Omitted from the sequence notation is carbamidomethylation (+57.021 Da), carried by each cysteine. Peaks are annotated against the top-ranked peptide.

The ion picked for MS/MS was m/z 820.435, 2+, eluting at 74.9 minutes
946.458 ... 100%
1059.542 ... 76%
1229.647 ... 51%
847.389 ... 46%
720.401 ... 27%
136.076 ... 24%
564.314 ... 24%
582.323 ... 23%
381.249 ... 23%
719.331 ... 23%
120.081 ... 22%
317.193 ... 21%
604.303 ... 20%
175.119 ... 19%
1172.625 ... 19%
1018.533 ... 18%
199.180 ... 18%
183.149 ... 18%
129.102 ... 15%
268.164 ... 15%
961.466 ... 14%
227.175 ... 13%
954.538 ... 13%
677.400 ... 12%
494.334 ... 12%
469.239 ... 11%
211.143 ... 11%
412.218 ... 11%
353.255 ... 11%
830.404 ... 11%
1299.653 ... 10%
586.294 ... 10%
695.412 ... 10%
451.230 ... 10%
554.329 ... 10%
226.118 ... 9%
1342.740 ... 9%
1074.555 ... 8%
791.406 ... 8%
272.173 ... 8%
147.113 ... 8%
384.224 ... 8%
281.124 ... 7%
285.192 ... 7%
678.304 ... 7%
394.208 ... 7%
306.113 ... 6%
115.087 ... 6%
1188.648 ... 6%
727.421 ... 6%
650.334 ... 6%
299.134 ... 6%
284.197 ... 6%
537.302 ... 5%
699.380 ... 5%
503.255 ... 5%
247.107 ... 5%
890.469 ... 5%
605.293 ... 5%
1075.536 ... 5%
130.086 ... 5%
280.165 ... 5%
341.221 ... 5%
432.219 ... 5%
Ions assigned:
175.119: y1
199.180: a2
961.466: y8
227.175: b2
830.404: y7
1299.653: y11
586.294: y5
1074.555: y9
272.173: y2
650.334: y11++
699.380: y6
341.221: b3
Proposed sequence: LINPQLMMLGQEPR (prob. 0.90)
Theoretical neutral mass: 1638.8586 Da; Intensity explained: 13%; Source protein: 26S proteasome regulatory subunit (Esi_0253_0009, D7FTN9); Measured neutral mass: 1638.855 Da; Residues whose order the peaks leave open: P4-Q5, G10-E12
Probably mixed in: GTM[+15.9949]FGIGAVLGGM[+15.9949]IER/2 at m/z 820.91, with b3 306.113, y7 791.406, y10 1018.533, y12 1188.648

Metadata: The specimen is from Ectocarpus siliculosus. Sample details: strain: Ec32; material: histones from isolated nuclei; extract: acid-extracted histones, SDS-PAGE gel band, protease digest. The digesting enzyme was trypsin. Instrument used: Q Exactive HF-X. Fragmentation used: HCD.